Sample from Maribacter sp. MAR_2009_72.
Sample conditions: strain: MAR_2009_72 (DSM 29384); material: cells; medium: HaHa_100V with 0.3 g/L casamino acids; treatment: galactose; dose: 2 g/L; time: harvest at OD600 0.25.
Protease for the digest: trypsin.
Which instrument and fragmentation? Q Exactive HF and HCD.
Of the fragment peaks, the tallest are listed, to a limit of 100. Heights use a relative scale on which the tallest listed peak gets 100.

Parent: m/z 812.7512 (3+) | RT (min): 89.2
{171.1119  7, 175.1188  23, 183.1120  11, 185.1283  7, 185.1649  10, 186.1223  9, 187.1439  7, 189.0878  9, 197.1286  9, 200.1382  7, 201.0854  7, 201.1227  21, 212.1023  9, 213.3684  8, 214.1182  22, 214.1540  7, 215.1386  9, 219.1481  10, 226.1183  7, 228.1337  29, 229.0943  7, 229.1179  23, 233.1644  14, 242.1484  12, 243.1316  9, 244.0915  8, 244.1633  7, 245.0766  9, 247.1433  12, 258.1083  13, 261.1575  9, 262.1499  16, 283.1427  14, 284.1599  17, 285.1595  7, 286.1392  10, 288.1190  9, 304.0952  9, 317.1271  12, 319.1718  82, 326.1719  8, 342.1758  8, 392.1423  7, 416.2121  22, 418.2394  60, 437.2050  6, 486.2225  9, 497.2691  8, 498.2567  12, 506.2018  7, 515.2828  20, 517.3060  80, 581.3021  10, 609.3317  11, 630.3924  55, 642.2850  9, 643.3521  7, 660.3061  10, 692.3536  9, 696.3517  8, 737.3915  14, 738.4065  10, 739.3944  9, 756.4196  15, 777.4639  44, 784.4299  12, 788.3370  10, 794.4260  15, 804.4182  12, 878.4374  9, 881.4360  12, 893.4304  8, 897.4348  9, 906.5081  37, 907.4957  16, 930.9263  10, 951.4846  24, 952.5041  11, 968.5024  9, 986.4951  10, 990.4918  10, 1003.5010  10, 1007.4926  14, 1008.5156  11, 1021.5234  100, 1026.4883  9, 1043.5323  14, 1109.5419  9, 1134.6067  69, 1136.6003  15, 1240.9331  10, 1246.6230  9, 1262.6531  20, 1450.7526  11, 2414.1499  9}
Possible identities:
#1 STINVQLTEGMQLDEFIVVGSR (confidence 99%)
Elemental formula: C105H174N28O36S | Monoisotopic mass: 2435.2366 Da | Mass error: -2.0 ppm | Order taken from the database: S1-T2, I3-N4, T8-E9
Peak annotations:
1021.5234: y9
319.1718: y3
517.3060: y5
1134.6067: y10
418.2394: y4
630.3924: y6
777.4639: y7
906.5081: y8
228.1337: internal-IN
175.1188: y1
229.1179: internal-LD
214.1182: internal-NV
416.2121: b4
201.1227: internal-LD-CO
1262.6531: y11
515.2828: b5
284.1599: b3-H2O
262.1499: y2
756.4196: b7
1043.5323: b10
233.1644: internal-FI-CO
242.1484: internal-QL
317.1271: internal-GMQ
498.2567: b5-NH3
1450.7526: y13
738.4065: b7-H2O
1003.5010: y9-H2O
186.1223: internal-NV-CO
245.0766: internal-DE
739.3944: b7-NH3
261.1575: internal-FI
197.1286: internal-TI-H2O
968.5024: b9-H2O
288.1190: internal-TEG
189.0878: b2
215.1386: internal-TI
497.2691: b5-H2O
342.1758: internal-NVQ
214.1540: internal-QL-CO
200.1382: internal-IN-CO
392.1423: internal-DEF
643.3521: b6
187.1439: internal-TI-CO